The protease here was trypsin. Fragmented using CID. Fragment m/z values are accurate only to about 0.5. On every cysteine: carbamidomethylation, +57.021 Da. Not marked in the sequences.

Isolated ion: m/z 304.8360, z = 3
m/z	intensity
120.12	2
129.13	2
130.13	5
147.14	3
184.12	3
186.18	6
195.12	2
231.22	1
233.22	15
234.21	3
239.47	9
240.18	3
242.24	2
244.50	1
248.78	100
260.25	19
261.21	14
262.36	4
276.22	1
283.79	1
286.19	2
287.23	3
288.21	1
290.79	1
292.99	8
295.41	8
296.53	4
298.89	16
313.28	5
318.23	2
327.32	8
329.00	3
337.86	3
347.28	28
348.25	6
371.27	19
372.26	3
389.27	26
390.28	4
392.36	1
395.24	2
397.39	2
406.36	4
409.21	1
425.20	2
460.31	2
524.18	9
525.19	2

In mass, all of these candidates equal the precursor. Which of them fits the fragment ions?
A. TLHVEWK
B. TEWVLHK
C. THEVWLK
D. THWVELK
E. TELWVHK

D fits best. Matched b and y ions by option: 4 for A, 6 for B, 10 for C, 14 for D and 4 for E.

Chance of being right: 99%
Annotated peaks:
mz,ion
389.27,y3+
260.25,y2+
371.27,y3-H2O+
298.89,precursor-H2O+++
524.18,b4+
327.32,b5++
130.13,y1-NH3+
406.36,y6++
390.28,y3+ isotope
147.14,y1+
337.86,y5++
120.12,b2++
242.24,y2-H2O+
525.19,b4+ isotope
425.20,b3+
129.13,y1-H2O+